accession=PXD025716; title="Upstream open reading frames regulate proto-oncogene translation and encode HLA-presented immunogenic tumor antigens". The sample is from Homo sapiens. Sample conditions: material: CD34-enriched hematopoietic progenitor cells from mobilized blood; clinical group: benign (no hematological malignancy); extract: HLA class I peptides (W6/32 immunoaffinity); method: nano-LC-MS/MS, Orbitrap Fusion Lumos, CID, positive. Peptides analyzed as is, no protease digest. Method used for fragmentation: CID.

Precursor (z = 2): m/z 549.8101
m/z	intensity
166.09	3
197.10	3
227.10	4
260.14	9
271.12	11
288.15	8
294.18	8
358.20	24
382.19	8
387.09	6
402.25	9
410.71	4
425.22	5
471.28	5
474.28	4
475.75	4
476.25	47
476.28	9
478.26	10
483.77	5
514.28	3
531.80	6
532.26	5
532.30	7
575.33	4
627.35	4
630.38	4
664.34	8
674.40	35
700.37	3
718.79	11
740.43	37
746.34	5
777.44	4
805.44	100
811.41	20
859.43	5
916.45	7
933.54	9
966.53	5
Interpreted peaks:
m/z 805.44: b7
m/z 674.40: b6
m/z 933.54: b8
m/z 294.18: y2
m/z 425.22: y3
m/z 474.28: b4
m/z 575.33: b5
m/z 777.44: a7
m/z 197.10: b2-NH3
m/z 166.09: y1
Best candidate: GRFITVMKF (0.99)
Monoisotopic mass: 1097.6056 Da | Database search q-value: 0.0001 | From protein: Ribosome biogenesis protein BMS1 homolog (BMS1, Q14692) | Protein positions: 236-244 | Organism: Homo sapiens | Residues the ladder does not order: G1-I4